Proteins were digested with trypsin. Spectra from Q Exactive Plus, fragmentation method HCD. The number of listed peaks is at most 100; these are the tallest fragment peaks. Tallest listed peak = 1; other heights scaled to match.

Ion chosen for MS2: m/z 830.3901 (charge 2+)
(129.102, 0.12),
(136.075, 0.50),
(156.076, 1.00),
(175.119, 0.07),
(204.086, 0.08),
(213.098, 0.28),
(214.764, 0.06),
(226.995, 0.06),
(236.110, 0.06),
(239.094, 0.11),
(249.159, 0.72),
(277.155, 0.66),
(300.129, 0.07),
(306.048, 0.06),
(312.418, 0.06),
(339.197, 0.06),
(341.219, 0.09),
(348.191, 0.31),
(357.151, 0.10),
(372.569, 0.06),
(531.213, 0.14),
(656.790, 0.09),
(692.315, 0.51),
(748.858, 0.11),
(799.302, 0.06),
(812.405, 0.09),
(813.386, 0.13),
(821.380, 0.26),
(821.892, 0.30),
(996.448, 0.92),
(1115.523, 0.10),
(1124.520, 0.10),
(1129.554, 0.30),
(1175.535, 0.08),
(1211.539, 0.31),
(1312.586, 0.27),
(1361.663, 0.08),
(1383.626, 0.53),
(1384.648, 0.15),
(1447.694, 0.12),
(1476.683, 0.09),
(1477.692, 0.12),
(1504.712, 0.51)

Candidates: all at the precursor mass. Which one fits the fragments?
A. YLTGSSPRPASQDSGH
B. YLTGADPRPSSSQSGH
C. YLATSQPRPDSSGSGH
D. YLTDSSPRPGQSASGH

C, which is YLATSQPRPDSSGSGH. Matched b and y ions by option: 9 for A, 9 for B, 18 for C and 9 for D.

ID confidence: firm
Peak annotations: 156.076 y1+ | 996.448 y10+ | 249.159 a2+ | 277.155 b2+ | 1383.626 y14+ | 1504.712 b15+ | 692.315 y14++ | 136.075 imm Y | 348.191 b3+ | 1211.539 y12+ | 1129.554 b10+ | 213.098 y2+ | 1312.586 y13+ | 821.380 prec-H2O++ | 531.213 y6+ | 1447.694 b14+ | 748.858 y15++ | 1124.520 y11+ | 357.151 y4+ | 656.790 y13++ | 300.129 y3+